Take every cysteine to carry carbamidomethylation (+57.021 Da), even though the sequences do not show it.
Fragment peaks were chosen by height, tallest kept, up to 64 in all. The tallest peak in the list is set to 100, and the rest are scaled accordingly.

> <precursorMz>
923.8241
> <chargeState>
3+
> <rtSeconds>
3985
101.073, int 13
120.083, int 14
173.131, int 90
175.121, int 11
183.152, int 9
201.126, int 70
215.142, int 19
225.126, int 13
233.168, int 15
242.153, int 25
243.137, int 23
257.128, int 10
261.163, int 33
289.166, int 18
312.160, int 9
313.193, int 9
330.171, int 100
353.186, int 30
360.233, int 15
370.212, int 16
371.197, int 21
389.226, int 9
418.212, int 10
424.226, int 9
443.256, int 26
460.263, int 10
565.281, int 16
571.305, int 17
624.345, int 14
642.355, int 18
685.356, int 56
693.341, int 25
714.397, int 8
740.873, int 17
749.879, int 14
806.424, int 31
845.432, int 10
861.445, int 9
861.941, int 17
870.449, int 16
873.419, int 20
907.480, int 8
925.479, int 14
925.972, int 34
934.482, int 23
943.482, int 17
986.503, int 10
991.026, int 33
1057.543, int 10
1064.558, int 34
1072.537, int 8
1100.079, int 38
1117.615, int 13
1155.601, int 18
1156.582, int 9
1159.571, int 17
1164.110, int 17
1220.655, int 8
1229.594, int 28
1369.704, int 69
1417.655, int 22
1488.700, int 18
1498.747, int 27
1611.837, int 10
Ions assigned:
175.121: y1
289.166: y2
418.212: y3
565.281: y4
693.341: y5
806.424: y6
943.482: y7
1072.537: y8
1159.571: y9
1369.704: y11
685.356: y11++
1498.747: y12
749.879: y12++
1611.837: y13
870.449: y14++
934.482: y15++
991.026: y16++
1064.558: y17++
1100.079: y18++
1164.110: y19++
1220.655: y20++
201.126: b2
330.171: b3
443.256: b4
642.355: b6
925.479: y7-H2O
740.873: y12-H2O++
861.445: y14-H2O++
861.941: y14-NH3++
925.972: y15-NH3++
1155.601: y19-NH3++
312.160: b3-H2O
624.345: b6-H2O
173.131: a2
215.142: IE-CO internal
225.126: IE-H2O internal
242.153: LQ internal
243.137: IE internal
257.128: QQ internal
313.193: LQA internal
353.186: ELQ-H2O internal
370.212: LQQ internal
371.197: ELQ internal
389.226: FLQ internal
460.263: LQAF internal
101.073: imm(Q)
120.083: imm(F)
Shortlist:
- SIELQAFLQQIEPLSEHIQFENR (prob. 0.99)
Matched intensity: 82%
Cleavages seen: 20 of 22
Probable second peptide in the scan: FLVAGMGDALSTYFEAR, charge 2, m/z 924.46; its peaks: b2 261.163, b3 360.233, y7 873.419, y8 986.503, y9 1057.543, y11 1229.594, y13 1417.655, y14 1488.700

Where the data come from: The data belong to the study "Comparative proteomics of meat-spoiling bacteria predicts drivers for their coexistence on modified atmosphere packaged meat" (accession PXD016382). Conditions of this sample: material: bacterial cells; medium: meat simulation medium; time: exponential growth phase. Protease for the digest: trypsin. These are HCD spectra acquired on Q Exactive HF-X.